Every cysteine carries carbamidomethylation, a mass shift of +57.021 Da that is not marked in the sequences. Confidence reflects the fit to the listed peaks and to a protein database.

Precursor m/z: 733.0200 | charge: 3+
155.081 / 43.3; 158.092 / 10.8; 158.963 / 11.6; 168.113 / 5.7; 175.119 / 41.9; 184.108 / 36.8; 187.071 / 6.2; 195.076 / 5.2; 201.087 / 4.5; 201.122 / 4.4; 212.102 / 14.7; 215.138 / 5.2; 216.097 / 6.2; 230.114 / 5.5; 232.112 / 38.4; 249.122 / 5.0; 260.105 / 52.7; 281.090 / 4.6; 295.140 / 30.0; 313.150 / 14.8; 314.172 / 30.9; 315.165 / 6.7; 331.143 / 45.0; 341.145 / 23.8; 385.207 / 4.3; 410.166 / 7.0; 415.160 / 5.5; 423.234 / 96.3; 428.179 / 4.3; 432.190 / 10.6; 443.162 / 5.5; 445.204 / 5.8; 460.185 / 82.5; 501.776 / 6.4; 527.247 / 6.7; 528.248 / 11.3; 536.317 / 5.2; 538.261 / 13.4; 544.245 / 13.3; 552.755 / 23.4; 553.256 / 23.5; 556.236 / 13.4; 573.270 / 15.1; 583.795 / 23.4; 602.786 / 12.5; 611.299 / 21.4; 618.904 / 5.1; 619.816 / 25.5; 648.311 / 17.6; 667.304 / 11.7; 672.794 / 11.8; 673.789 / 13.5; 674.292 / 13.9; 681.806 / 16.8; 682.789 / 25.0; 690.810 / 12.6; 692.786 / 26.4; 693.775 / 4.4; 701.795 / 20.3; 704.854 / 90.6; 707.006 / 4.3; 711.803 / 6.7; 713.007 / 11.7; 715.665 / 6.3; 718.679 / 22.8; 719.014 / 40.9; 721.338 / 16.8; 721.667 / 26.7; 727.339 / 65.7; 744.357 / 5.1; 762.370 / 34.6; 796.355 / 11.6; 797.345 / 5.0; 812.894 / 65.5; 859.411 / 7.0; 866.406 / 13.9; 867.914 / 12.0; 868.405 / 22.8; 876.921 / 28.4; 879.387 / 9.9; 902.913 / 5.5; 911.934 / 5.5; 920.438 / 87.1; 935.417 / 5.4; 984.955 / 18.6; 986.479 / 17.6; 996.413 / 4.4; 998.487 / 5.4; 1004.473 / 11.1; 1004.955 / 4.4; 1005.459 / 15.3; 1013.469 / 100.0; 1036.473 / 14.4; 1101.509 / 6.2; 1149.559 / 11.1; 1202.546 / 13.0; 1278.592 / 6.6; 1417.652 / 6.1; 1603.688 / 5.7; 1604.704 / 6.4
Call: [+43.0058]-KGESQTDIEITREEDFTR
Match probability: 0.99
Other contenders: nothing close
PTMs: carbamylation on the N-terminus; Elemental formula: C90H145N27O37; Theoretical neutral mass: 2196.0295 Da; Error: +4.0 ppm; Matched intensity: 47%; Backbone bonds with an ion: 14 of 17; Source protein: T-complex protein 1 subunit gamma (CCT3, P49368); Observed mass: 2196.038 Da; Order not shown by the fragments: T11-E13, F16-T17
What each peak is:
- y1-NH3, 158.092
- y1, 175.119
- GE internal, 187.071
- b2-NH3, 212.102
- IT internal, 215.138
- SQ internal, 216.097
- QT internal, 230.114
- FT internal, 249.122
- b3-NH3, 341.145
- y3, 423.234
- b4-NH3, 428.179
- b4, 445.204
- y8 2+, 527.247
- y4, 538.261
- b5-NH3, 556.236
- y9 2+, 583.795
- y10 2+, 648.311
- y5, 667.304
- y11 2+, 704.854
- precursor-NH3 3+, 727.339
- y12 2+, 762.370
- y13 2+, 812.894
- y14-H2O 2+, 867.914
- y14-NH3 2+, 868.405
- y14 2+, 876.921
- b15-NH3 2+, 879.387
- y15-NH3 2+, 911.934
- y15 2+, 920.438
- y7-NH3, 935.417
- y16 2+, 984.955
- y17-H2O 2+, 1004.473
- y17-NH3 2+, 1004.955
- y17 2+, 1013.469
- y8-NH3, 1036.473
- y9-NH3, 1149.559
- y10-NH3, 1278.592

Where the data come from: The analysed material came from Homo sapiens. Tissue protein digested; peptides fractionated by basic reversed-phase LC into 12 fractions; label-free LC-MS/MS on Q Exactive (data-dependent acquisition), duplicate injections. Conditions of this sample: material: lung tissue; clinical group: adjacent non-tumor lung; method: label-free LC-MS/MS, Q Exactive, basic reversed-phase fractionation; fraction: bRPLC fraction 11. Enzyme used for proteolysis: trypsin. Fragmentation was carried out by HCD.